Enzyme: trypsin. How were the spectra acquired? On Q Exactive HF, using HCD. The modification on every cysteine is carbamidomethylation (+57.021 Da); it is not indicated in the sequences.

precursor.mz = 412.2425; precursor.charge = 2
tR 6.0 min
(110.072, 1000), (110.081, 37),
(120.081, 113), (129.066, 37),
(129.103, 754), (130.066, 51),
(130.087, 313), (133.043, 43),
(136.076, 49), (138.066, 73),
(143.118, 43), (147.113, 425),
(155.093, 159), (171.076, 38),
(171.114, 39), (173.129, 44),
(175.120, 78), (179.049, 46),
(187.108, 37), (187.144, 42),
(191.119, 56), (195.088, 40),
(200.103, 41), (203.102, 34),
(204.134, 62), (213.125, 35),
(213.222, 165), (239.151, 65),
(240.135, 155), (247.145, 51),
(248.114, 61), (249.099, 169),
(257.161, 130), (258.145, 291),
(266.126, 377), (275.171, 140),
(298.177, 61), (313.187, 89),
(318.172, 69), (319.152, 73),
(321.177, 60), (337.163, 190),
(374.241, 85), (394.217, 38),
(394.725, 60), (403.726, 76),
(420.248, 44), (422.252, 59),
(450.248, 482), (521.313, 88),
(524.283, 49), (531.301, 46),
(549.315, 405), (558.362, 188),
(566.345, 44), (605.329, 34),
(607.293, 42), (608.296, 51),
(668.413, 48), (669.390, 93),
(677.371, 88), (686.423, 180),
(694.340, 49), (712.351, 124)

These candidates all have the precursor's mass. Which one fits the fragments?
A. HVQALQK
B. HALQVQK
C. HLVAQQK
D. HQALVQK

Option: D; peptide: HQALVQK. Tally of matched b and y ions: 5 for A, 7 for B, 5 for C and 10 for D.

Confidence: 99%
Fragment annotation:
immonium H	110.072
y1-18	129.103
b4	450.248
y1	147.113
b5	549.315
b2	266.126
y1-17	130.087
y2-17	258.145
b3	337.163
y5	558.362
y6	686.423
b2-17	249.099
y2	275.171
y2-18	257.161
y6-17	669.390
int(QAL)	313.187
b6	677.371
y3	374.241
parent-17^2	403.726
b3-18	319.152
b2-18	248.114
a4	422.252
b5-18	531.301
int(QA)	200.103